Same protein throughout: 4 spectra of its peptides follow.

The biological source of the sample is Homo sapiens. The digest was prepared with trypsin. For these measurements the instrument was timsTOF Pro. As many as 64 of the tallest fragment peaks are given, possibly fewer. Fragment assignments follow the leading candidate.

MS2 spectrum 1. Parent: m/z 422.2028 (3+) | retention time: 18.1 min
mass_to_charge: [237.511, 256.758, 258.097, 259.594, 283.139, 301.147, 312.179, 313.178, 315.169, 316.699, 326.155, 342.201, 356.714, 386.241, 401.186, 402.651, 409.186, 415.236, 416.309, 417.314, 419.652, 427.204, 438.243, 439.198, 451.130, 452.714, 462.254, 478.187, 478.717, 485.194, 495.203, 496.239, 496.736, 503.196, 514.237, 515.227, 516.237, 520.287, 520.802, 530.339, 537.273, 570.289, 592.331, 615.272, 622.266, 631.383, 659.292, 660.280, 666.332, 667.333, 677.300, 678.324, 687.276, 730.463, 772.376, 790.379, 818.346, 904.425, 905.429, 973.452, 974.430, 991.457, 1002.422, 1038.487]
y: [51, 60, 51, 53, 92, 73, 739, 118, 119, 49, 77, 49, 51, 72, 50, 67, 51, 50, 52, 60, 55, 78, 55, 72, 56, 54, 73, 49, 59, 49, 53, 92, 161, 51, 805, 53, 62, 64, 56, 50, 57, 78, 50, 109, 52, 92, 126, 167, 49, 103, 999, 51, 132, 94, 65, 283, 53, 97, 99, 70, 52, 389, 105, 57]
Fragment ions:
y2+ +HR: 312.18
y3+ +D: 427.20
y4+ +S: 514.24
y5+ +Y: 677.30
y6+ +I: 790.38
y7+ +N: 904.43
y7++: 452.71
y8+ +S: 991.46
y8++: 496.24
y5-H2O+: 659.29
y5-NH3+: 660.28
y6-H2O+: 772.38
y8-H2O+: 973.45
y8-NH3+: 974.43
b6-H2O+: 570.29
y7+ M+1: 905.43
Sequence: SSVSNIYSDHR 99%

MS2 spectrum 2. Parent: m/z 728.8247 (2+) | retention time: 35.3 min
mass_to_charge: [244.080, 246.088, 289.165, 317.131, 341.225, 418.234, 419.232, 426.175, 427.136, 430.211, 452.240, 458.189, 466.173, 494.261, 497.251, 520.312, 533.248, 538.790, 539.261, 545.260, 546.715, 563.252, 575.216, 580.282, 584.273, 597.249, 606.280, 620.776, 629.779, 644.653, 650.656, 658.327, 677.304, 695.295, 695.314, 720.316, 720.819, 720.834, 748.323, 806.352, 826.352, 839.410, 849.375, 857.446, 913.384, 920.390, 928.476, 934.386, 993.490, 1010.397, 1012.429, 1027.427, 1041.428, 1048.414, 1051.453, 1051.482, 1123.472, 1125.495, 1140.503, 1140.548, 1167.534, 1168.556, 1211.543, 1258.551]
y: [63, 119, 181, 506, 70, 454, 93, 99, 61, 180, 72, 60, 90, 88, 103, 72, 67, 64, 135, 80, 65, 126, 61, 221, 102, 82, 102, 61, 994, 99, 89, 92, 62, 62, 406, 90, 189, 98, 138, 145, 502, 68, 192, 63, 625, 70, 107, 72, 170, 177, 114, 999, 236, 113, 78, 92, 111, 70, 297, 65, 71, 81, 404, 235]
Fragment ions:
y3+ +GGR: 289.17
y5+ +QY: 580.28
y6+ +D: 695.31
y7+ +M: 826.35
y8+ +S: 913.38
y9+ +N: 1027.43
y10+ +L: 1140.50
y11+ +A: 1211.54
y11++: 606.28
b2+ +C[Propionamide]A: 246.09
b3+ +A: 317.13
b4+ +L: 430.21
y5-NH3+: 563.25
y6-H2O+: 677.30
y9-NH3+: 1010.40
y10-NH3+: 1123.47
parent-NH3++: 720.32
Sequence: C[Propionamide]AALNSMDQYGGR 99%

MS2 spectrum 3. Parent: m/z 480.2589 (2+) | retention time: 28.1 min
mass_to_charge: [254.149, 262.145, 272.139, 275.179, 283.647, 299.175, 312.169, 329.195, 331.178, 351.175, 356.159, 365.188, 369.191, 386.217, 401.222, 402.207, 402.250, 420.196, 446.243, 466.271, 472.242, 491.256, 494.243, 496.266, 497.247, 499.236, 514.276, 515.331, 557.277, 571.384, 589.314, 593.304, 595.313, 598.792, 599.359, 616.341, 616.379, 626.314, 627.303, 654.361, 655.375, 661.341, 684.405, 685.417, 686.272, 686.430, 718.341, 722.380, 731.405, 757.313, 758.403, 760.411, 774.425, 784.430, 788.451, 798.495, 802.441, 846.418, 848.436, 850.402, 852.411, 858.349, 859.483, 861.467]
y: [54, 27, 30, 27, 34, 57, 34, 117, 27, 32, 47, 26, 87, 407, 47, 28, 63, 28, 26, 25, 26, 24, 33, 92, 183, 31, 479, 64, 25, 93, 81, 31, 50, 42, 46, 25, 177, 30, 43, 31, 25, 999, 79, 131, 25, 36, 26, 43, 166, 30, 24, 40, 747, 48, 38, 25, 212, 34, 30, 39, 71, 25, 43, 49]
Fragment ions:
y3+ +PGR: 329.20
y4+ +G: 386.22
y5+ +Q: 514.28
y6+ +F: 661.34
y6++: 331.18
y7+ +L: 774.43
b3+ +GQL: 299.18
b4+ +F: 446.24
y3-NH3+: 312.17
y4-NH3+: 369.19
y5-NH3+: 497.25
b5-NH3+: 557.28
Sequence: GQLFQGPGR 99%

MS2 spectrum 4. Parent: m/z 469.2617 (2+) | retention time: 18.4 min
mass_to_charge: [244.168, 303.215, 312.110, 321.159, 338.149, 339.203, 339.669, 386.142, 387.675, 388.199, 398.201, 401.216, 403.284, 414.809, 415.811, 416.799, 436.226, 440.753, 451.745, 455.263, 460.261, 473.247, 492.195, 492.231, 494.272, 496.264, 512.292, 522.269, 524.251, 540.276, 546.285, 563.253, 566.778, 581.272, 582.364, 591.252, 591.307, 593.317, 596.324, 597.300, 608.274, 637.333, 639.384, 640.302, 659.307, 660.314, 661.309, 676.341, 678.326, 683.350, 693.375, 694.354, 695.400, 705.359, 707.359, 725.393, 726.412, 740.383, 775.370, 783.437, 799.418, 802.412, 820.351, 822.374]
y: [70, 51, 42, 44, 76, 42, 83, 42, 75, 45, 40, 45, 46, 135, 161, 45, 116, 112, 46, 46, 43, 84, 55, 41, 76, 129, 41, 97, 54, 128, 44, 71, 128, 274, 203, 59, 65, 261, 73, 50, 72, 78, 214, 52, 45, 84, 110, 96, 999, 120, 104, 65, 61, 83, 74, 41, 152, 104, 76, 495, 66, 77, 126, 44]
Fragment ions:
y2+ +PK: 244.17
y6+: 582.36
y7+ +G: 639.38
y8+ +S: 726.41
y9+ +G: 783.44
y10++ +P: 440.75
b8+: 581.27
b9+ +L: 694.35
b5-H2O+: 338.15
b8-H2O+: 563.25
b9-H2O+: 676.34
parent-H2O++: 460.26
int(PGAL): 339.20
Sequence: GPGSGPGALPK 99%

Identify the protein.
Protein bassoon (BSN, Q9UPA5).